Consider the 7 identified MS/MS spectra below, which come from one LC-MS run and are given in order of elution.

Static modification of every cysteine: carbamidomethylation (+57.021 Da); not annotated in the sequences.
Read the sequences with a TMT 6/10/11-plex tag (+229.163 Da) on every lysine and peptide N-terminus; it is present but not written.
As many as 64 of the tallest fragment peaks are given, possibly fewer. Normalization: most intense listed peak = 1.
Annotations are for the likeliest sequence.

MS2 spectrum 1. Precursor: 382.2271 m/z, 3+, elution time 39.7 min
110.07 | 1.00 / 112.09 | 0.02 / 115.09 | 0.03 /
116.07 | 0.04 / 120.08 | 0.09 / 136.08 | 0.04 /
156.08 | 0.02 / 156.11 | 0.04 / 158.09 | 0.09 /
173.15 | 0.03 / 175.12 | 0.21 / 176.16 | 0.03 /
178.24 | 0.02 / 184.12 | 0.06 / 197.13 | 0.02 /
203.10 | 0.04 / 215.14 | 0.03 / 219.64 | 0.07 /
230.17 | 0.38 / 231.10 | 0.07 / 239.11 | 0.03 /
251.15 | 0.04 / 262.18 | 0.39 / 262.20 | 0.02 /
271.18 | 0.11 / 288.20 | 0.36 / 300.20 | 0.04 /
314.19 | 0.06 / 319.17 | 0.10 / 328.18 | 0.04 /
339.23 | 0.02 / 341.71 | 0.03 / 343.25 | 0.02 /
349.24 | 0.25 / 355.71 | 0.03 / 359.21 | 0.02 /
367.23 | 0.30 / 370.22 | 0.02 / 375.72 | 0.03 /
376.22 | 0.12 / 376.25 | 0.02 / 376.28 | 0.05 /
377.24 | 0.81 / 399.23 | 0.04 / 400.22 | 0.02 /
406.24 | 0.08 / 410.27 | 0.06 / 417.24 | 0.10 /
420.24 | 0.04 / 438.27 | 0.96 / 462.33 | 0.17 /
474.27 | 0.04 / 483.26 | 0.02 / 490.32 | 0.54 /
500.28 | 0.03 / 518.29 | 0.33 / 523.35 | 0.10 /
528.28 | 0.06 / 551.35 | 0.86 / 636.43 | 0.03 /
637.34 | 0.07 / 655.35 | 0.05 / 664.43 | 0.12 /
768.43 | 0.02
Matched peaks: immonium H = 110.07; immonium R-NH3 = 112.09; immonium F = 120.08; y1-NH3 = 158.09; y1 = 175.12; TE-CO internal = 203.10; cleaved tag = 230.17; TE internal = 231.10; HT internal = 239.11; LH internal = 251.15; y2-NH3 = 271.18; y2 = 288.20; b3 2+ = 314.19; y5-H2O 2+ = 319.17; y5 2+ = 328.18; a1 = 349.24; b4-H2O 2+ = 355.71; y6-H2O 2+ = 375.72; parent-H2O 3+ = 376.22; b1 = 377.24; y3-H2O = 399.23; y3-NH3 = 400.22; y3 = 417.24; b5-H2O 2+ = 420.24; a2 = 462.33; b2 = 490.32; y4-H2O = 500.28; y4 = 518.29; y5-H2O = 637.34; y5 = 655.35; y6 = 768.43
Peptide matches: {"FLHTEIR": "99%"}
Calculated mass: 1143.6603 Da
Cleavages seen: 6 of 6
Observed mass: 1143.659 Da

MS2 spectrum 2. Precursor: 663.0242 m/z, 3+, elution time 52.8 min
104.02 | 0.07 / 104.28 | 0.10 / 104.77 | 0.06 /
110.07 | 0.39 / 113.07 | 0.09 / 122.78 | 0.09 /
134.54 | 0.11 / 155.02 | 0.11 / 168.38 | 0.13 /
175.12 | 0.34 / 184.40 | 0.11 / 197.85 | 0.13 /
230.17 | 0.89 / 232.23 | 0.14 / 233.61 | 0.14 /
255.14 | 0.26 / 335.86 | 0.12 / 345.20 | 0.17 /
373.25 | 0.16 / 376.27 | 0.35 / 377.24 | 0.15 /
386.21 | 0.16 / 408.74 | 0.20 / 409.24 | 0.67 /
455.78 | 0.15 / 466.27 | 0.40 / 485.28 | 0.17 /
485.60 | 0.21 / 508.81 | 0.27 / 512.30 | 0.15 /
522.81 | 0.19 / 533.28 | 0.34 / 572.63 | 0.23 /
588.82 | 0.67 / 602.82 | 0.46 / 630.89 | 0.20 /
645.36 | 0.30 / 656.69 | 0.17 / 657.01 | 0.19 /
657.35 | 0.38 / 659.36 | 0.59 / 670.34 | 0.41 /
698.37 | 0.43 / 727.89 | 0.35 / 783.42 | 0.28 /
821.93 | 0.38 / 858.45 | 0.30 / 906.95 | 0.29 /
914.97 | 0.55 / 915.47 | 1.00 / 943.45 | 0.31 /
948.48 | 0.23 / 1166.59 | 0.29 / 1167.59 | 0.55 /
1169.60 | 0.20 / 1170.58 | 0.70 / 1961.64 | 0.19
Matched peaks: immonium H = 110.07; y1 = 175.12; cleaved tag = 230.17; y2-NH3 = 255.14; b1 = 345.20; y3 = 386.21; b3 2+ = 409.24; b4 2+ = 466.27; b5 2+ = 522.81; y4 = 533.28; b6 2+ = 602.82; parent-H2O 3+ = 657.01; parent-NH3 3+ = 657.35; b7 2+ = 659.36; y5 = 670.34; b8 2+ = 727.89; y6 = 783.42; y11 2+ = 821.93; b10 2+ = 858.45; y7 = 943.45; y9 = 1170.58
Peptide matches: {"DKDNLCLHFNPR": "99%"}
Calculated mass: 1986.0511 Da
Cleavages seen: 10 of 11
Observed mass: 1986.051 Da

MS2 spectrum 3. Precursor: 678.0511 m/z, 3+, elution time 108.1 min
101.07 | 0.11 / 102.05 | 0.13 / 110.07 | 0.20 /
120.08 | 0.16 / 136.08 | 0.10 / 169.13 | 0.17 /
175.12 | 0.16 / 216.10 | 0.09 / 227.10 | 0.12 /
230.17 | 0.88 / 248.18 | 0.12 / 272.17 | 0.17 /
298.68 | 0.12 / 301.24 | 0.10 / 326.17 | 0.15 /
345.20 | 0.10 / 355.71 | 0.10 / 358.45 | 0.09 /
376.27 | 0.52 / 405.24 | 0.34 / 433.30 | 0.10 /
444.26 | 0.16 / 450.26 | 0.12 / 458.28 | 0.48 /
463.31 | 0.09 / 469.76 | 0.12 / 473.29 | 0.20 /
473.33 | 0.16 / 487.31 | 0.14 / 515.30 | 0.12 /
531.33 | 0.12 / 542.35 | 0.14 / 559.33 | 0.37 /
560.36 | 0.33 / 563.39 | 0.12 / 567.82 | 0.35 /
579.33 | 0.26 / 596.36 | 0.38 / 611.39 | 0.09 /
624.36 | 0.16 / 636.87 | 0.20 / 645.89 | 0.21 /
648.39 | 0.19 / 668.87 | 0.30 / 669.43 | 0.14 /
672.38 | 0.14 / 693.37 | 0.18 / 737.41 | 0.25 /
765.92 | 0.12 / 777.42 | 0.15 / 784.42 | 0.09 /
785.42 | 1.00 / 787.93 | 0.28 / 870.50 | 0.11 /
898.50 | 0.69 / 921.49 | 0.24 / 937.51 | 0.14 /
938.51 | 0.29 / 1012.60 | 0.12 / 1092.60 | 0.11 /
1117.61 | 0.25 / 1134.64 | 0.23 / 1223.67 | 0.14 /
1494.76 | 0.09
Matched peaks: immonium E = 102.05; y1 = 175.12; PE internal = 227.10; cleaved tag = 230.17; y2 = 272.17; y5 2+ = 298.68; PVE internal = 326.17; y6 2+ = 355.71; y7 2+ = 405.24; b2 = 458.28; y8 2+ = 469.76; a3 = 531.33; b3 = 559.33; y10 2+ = 567.82; y5-NH3 = 579.33; y5 = 596.36; y11 2+ = 624.36; parent-NH3 3+ = 672.38; y6-NH3 = 693.37; y13 2+ = 737.41; b5 = 785.42; y14 2+ = 787.93; b6 = 898.50; y8-NH3 = 921.49; y8 = 938.51; y10-NH3 = 1117.61; y10 = 1134.64; b9 = 1223.67
Peptide matches: {"LDTPELPVEVNPARPR": "99%"}
Calculated mass: 2031.1316 Da
Cleavages seen: 10 of 15
Observed mass: 2031.131 Da

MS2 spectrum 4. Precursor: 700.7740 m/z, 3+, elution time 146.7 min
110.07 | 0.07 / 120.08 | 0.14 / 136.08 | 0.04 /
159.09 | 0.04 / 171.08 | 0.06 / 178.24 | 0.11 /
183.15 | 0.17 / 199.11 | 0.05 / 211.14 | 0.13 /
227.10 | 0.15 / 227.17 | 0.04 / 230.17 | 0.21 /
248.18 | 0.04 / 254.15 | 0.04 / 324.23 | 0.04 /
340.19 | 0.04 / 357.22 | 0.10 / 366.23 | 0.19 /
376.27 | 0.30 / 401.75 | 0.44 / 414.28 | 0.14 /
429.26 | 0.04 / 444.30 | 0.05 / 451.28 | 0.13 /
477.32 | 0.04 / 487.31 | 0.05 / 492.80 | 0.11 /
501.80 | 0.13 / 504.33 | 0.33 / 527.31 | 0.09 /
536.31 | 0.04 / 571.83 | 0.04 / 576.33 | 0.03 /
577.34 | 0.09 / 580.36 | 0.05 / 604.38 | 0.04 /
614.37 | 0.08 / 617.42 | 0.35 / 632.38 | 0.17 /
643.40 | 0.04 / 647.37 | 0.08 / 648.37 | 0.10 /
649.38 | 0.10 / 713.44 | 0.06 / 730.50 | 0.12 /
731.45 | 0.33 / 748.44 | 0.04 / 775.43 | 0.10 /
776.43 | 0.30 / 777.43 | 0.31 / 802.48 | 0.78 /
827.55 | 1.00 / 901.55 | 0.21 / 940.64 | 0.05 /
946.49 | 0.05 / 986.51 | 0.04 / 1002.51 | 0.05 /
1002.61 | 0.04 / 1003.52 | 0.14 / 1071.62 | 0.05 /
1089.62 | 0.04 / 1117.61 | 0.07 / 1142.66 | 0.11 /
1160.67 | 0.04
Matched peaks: LP-CO internal = 183.15; LP internal = 211.14; II internal = 227.17; cleaved tag = 230.17; LPI internal = 324.23; y1 = 376.27; y5 2+ = 414.28; b2 = 444.30; y2-NH3 = 487.31; y2 = 504.33; a4 = 604.38; b4-H2O = 614.37; y3 = 617.42; b4 = 632.38; b5-H2O = 713.44; y4 = 730.50; b5 = 731.45; b6 = 802.48; y5 = 827.55; b7 = 901.55; y6 = 940.64; b9-H2O = 1071.62; b9 = 1089.62; b10-H2O = 1142.66; b10 = 1160.67
Peptide matches: {"TITSVAVTSALPIIQK": "99%"}
Calculated mass: 2099.2971 Da
Cleavages seen: 12 of 15
Observed mass: 2099.300 Da

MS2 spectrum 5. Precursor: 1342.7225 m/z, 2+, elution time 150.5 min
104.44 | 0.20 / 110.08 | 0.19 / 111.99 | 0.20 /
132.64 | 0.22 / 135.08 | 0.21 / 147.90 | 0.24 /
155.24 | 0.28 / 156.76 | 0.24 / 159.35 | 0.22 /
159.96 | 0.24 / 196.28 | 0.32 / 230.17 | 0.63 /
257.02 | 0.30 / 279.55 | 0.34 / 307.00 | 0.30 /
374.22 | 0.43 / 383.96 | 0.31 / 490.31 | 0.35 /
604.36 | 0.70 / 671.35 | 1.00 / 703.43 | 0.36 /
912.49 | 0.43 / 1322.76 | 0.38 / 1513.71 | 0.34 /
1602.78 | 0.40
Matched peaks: cleaved tag = 230.17; b2 = 374.22; y3 = 490.31; y4 = 604.36; b5 = 671.35; y5 = 703.43; b8 = 912.49; b13 = 1513.71
Peptide matches: {"GSPAELAGLEDEDIIIEVNGGK": "90%"}
Calculated mass: 2683.4322 Da
Cleavages seen: 7 of 21
Observed mass: 2683.430 Da

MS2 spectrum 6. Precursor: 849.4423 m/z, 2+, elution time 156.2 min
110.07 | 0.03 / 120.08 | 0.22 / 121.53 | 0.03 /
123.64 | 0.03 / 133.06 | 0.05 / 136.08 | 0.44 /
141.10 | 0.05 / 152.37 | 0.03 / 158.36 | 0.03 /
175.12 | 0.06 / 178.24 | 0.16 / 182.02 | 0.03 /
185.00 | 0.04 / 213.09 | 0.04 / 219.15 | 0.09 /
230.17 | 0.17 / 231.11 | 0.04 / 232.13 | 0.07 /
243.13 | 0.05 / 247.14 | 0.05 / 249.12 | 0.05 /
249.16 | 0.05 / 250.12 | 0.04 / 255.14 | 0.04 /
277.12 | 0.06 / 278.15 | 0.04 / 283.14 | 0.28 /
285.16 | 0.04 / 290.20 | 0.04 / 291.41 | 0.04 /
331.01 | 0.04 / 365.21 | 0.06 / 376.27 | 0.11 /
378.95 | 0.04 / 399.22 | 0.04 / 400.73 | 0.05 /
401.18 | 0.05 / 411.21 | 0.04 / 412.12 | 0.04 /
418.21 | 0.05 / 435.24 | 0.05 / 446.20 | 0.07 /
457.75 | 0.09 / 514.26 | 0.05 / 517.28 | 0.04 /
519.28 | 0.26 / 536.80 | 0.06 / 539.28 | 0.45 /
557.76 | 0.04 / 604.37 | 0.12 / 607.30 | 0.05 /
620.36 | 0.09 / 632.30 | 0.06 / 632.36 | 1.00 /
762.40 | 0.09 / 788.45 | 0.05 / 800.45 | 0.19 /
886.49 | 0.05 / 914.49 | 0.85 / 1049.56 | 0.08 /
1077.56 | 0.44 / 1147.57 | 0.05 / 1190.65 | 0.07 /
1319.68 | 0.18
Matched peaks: immonium F = 120.08; y1 = 133.06; immonium Y = 136.08; FV-CO internal = 219.15; cleaved tag = 230.17; y2 = 232.13; IE internal = 243.13; FV internal = 247.14; EF-CO internal = 249.12; EF internal = 277.12; PAN internal = 283.14; PANY internal = 446.20; b3 = 519.28; a4 = 604.37; b4 = 632.36; b6 = 800.45; a7 = 886.49; b7 = 914.49; a8 = 1049.56; b8 = 1077.56; b9 = 1190.65; b10 = 1319.68
Peptide matches: {"TGMLPANYIEFVN": "99%"}
Calculated mass: 1696.8697 Da
Cleavages seen: 9 of 12
Observed mass: 1696.870 Da

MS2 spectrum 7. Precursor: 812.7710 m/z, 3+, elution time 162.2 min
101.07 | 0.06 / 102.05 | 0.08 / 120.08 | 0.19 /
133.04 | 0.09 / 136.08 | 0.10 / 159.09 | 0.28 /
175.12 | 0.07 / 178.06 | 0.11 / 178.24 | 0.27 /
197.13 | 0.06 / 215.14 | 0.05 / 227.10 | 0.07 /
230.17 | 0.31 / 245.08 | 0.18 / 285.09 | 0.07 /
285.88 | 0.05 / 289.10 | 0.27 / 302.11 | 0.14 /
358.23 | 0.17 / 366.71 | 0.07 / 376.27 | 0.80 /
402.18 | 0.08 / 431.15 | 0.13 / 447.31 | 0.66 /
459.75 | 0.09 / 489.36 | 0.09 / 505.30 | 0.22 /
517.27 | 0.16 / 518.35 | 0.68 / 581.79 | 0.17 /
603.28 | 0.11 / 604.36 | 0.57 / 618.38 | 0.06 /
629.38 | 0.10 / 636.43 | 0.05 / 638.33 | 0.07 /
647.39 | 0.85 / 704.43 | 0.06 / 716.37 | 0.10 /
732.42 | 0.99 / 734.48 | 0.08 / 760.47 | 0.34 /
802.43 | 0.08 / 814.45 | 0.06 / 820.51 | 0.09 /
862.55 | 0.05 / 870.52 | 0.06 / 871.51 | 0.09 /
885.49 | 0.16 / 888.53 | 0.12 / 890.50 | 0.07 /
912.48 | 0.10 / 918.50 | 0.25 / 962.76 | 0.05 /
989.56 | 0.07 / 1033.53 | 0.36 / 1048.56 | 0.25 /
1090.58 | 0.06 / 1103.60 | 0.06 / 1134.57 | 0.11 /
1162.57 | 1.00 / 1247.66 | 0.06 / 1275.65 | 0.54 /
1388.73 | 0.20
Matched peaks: immonium Q = 101.07; immonium E = 102.05; immonium F = 120.08; immonium C(cam) = 133.04; immonium W = 159.09; cleaved tag = 230.17; DE internal = 245.08; CQ internal = 289.10; WD internal = 302.11; b1 = 358.23; y1 = 376.27; LCQ internal = 402.18; WDE internal = 431.15; y2 = 447.31; b2 = 505.30; y3 = 518.35; b3 = 604.36; y4-H2O = 629.38; y4 = 647.39; a4 = 704.43; b4 = 732.42; y5 = 760.47; y6-H2O = 870.52; y6-NH3 = 871.51; y6 = 888.53; a5 = 890.50; b5 = 918.50; b6 = 1033.53; y7 = 1048.56; a7 = 1134.57; b7 = 1162.57; a8 = 1247.66; b8 = 1275.65; b9 = 1388.73
Peptide matches: {"QFVQWDELLCQLEAAK": "99%"}
Calculated mass: 2435.2925 Da
Cleavages seen: 15 of 15
Observed mass: 2435.291 Da

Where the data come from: Biological source: Felis catus. Sample conditions: material: kidney cortex. Digestion: trypsin. Run on Orbitrap Fusion Lumos.